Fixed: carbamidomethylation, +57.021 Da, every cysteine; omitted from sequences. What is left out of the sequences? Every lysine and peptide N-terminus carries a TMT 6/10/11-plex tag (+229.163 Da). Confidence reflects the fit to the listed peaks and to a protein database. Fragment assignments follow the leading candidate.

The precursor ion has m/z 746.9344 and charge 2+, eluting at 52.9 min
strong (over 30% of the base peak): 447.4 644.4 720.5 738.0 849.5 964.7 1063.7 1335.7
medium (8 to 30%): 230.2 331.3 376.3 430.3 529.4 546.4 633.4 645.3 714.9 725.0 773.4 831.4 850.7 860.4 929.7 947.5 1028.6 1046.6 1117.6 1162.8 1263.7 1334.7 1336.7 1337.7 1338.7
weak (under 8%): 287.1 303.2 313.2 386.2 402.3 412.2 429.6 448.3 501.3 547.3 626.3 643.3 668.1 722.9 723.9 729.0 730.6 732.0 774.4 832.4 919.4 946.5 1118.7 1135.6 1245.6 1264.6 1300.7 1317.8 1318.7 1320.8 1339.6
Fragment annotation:
b4	644.4
y6	849.5
precursor-H2O^2+	738.0
y7	964.7
y8	1063.7
y5	720.5
y2	447.4
b2	430.3
b3	529.4
y9	1162.8
y1	376.3
b9	1117.6
b1	331.3
b5	773.4
y4	633.4
b8-H2O	1028.6
b8	1046.6
b7	947.5
y3	546.4
b6	860.4
y6-H2O	831.4
b4 iso1	645.3
a2	402.3
a1	303.2
b2-H2O	412.2
a3	501.3
b4-H2O	626.3
b5 iso1	774.4
b9 iso1	1118.7
a7	919.4
y2 iso1	448.3
y7-H2O	946.5
y3 iso1	547.3
Suggested sequence: TVVDESSVAK, probability 99%
Modifications: only the fixed ones; Formula: C59[13C]8H115N13[15N]2O22; Calculated mass: 1491.8550 Da; Error: -0.5 ppm; Intensity explained: 75%; Protein: All-trans-retinol dehydrogenase [NAD(+)] ADH7 (ADH7, P40394); Protein's organism: Homo sapiens; Precursor neutral mass: 1491.854 Da; Cleavage: one end was not made by the enzyme; Residues the ladder does not order: none

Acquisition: This sample is of Homo sapiens origin. The sample: material: bronchoalveolar lavage fluid supernatant; mixed groups: active TB pretreatment and end of treatment in one TMT set; extract: albumin and IgG depleted, C18 StageTip fractionated peptides; fraction: fraction 3. The protease used was trypsin. Acquired on Orbitrap Fusion Lumos with CID. Expect fragment mass errors of up to 0.5 m/z.